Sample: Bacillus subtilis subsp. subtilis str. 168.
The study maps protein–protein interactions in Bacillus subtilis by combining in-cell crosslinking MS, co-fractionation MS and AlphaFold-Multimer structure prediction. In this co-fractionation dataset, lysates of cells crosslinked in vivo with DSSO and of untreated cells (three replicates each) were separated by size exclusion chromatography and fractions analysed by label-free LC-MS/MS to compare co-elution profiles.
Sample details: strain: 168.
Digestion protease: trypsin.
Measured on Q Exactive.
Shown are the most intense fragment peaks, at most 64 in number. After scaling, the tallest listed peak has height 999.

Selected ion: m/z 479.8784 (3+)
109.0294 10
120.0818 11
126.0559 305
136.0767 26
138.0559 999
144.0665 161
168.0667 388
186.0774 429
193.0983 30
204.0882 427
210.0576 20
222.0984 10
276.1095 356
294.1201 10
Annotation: a2 (193.0983); imm F (120.0818); imm Y (136.0767)
Call: GYAFSPDHEMQR - 0.60; or another sequence or form - 0.40